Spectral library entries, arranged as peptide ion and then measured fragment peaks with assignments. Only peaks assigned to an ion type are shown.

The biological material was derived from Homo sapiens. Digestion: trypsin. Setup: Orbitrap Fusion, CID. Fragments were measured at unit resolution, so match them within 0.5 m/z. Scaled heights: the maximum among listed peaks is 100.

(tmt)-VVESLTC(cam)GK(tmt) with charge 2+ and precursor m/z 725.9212
301.2 24 a1
329.2 48 b1
376.3 15 y1
428.3 30 b2
433.3 25 y2
557.3 48 b3
593.3 36 y3
626.3 12 b4-H2O
644.5 39 b4
677.2 16 y4-NH3
694.1 100 y4
717.0 81 prec-H2O++
757.5 31 b5
807.5 34 y5
858.5 25 b6
894.3 69 y6
895.3 11 y6 13C
1023.3 58 y7
Confidence in the match: 99%

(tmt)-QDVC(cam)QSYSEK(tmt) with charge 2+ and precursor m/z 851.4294
330.2 9 a1
376.3 31 y1
473.3 100 b2
474.3 6 b2 13C
505.3 13 y2
544.4 7 a3
572.3 25 b3
592.3 32 y3
732.3 18 b4
755.3 23 y4
756.4 5 y4 13C
824.3 13 y5-H2O
832.4 7 a5
860.2 11 b5
947.3 18 b6
970.3 16 y6
1130.3 53 y7
1197.3 14 b8
1229.3 88 y8
1230.4 12 y8 13C
1308.4 8 b9-H2O
1326.5 34 b9
1327.3 14 b9 13C
1344.5 43 y9
1345.6 8 y9 13C
Confidence in the match: 99%

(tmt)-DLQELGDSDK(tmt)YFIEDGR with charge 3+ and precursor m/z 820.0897
628.9 41 y8++
715.3 13 b4
729.8 100 y10++
780.4 12 b10++
787.3 18 y11++
992.0 17 b13++ or y15-H2O++
1114.4 47 b15++
1202.6 30 b9
Confidence in the match: 98%

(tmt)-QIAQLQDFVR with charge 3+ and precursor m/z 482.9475
175.1 10 y1
274.4 9 y2
332.6 18 y5++
358.3 6 b1
389.3 49 y6++
392.3 100 b5++
421.4 19 y3
453.3 30 y7++
456.5 33 b6++
471.5 44 b2
513.9 22 b7++
536.3 72 y4
537.2 11 y4 13C
542.3 29 b3
587.5 10 b8++
636.9 21 b9++
664.3 65 y5
665.4 10 y5 13C
760.4 6 y6-NH3
777.3 30 y6
778.3 10 y6 13C
783.4 18 b5
Confidence in the match: 99%

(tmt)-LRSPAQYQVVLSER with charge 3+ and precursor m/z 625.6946
391.3 8 y3
442.1 28 b6++
504.2 15 y4
523.5 16 b7++
569.4 13 b3-NH3
587.7 100 b8++
603.3 38 y5
702.3 31 y6
703.4 15 y6 13C
743.3 37 b11++
777.6 19 b12-H2O++
786.7 13 b12++
830.3 16 y7
851.0 23 b13++
882.4 8 b6
Confidence in the match: 99%